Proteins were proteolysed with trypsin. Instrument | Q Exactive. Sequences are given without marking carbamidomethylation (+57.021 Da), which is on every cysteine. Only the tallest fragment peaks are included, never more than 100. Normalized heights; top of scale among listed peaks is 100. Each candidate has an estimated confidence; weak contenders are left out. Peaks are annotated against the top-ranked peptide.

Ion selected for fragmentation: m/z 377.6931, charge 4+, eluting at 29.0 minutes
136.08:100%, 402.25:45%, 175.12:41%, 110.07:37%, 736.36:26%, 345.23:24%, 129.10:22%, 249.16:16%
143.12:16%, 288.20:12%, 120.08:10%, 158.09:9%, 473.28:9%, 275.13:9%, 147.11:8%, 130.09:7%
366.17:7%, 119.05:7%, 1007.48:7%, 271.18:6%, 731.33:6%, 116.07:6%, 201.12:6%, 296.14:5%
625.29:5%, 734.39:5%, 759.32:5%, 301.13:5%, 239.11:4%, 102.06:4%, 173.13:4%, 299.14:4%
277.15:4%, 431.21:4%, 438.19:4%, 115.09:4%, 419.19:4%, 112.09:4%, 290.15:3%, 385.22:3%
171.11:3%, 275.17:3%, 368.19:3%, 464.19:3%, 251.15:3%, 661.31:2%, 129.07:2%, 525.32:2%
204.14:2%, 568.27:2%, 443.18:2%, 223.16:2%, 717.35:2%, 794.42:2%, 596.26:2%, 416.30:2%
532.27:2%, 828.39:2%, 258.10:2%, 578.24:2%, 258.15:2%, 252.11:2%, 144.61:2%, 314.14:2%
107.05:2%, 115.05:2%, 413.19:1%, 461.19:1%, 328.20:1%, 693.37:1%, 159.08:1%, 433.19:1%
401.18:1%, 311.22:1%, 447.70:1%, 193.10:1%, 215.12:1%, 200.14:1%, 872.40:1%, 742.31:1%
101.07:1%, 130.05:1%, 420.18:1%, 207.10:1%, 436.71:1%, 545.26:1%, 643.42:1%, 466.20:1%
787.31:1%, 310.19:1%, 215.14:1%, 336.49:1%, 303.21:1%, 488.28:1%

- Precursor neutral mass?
  The neutral mass is 1506.743 Da, from (m/z − 1.00728) × 4.

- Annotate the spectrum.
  {"175.12": "y(1) +R", "288.20": "y(2) +I", "144.61": "y(2) 2+", "345.23": "y(3) +G", "402.25": "y(4) +G", "473.28": "y(5) +A", "693.37": "y(7) +GY", "794.42": "y(8) +T", "277.15": "b(2) +IY", "872.40": "b(7)", "436.71": "b(7) 2+", "158.09": "y(1)-NH3", "271.18": "y(2)-NH3", "328.20": "y(3)-NH3", "385.22": "y(4)-NH3", "249.16": "a(2)", "101.07": "int. AG-CO", "115.05": "int. GG", "129.07": "int. AG", "143.12": "int. GI-CO", "159.08": "int. TG", "171.11": "int. GI", "239.11": "int. HT", "275.13": "int. HH", "296.14": "int. HTG", "301.13": "int. YH", "433.19": "int. HHTG", "438.19": "int. YHH", "464.19": "int. YYH", "110.07": "imm. H", "112.09": "imm. R-NH3", "136.08": "imm. Y"}

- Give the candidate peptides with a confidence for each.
  IYYHHTGYAGGIR
Conf.: secure, 99%

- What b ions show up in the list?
  b2 and b7.

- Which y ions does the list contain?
  y1, y2, y3, y4, y5, y7 and y8.

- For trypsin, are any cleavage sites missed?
  None present.